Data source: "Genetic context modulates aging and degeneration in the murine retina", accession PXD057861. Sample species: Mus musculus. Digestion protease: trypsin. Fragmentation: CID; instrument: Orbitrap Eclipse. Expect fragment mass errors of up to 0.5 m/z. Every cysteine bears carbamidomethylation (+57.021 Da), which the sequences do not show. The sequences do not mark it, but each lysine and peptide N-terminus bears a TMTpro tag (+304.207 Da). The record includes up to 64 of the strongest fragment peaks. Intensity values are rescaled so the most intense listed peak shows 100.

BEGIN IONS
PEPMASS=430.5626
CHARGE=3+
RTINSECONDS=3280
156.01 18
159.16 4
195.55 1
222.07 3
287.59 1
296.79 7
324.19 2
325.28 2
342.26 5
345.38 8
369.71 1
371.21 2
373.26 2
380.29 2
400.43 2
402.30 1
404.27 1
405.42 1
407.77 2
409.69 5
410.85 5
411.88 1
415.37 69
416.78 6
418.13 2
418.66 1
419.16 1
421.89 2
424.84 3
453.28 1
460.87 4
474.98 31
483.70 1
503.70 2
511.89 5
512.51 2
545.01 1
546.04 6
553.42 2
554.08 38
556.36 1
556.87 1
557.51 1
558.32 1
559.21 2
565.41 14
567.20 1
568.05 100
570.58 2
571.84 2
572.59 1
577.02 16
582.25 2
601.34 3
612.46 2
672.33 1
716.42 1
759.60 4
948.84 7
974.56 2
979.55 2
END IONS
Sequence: IRDMQWH
Estimated confidence: 99%
Formula: C51[13C]7H89N15[15N]2O14S; Calculated mass: 1288.6671 Da; Precursor mass error: -0.9 ppm; Share of listed intensity explained: 42%; Cleavages seen: 4 of 6; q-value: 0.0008; Species: Mus musculus; Order taken from the database: I1-D3
Peak identities: y1 at 156.01 | imm. W at 159.16 | y2 at 342.26 | b3++ at 345.38 | b4++ at 410.85 | precursor-H2O+++ at 424.84 | b5++ at 474.98 | b6++ at 568.05 | y4 at 601.34